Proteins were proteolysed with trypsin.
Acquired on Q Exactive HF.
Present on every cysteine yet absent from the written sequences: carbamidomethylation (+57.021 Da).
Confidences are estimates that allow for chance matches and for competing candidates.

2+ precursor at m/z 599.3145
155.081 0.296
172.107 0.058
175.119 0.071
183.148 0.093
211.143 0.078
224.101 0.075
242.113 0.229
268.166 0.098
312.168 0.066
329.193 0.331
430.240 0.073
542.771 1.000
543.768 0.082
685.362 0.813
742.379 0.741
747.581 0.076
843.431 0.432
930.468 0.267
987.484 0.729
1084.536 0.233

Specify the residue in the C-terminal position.
Arginine, R.

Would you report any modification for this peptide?
No, there is none to report.

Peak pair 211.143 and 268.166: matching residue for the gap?
The peaks are 57.023 apart, matching glycine (G) with residue mass 57.021.

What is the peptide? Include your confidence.
LPGSTGPGTTPGR - near certain

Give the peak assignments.
155.081 internal PG
175.119 y1
183.148 a2
211.143 b2
224.101 internal PGS-18
242.113 internal PGS
268.166 b3
312.168 y3-17
329.193 y3
430.240 y4
542.771 y12^2
685.362 y7
742.379 y8
843.431 y9
930.468 y10
987.484 y11
1084.536 y12

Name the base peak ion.
The m/z 542.771 peak is y12^2, meaning the last 12 residues (PGSTGPGTTPGR), charge 2+.

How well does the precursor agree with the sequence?
The calculated m/z comes out at 599.3148, for an error of -0.4 ppm.

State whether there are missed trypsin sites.
No missed sites.

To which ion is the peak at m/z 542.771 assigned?
The ion y12^2 gives the peak at m/z 542.771; it corresponds to the last 12 residues (PGSTGPGTTPGR), charge 2+.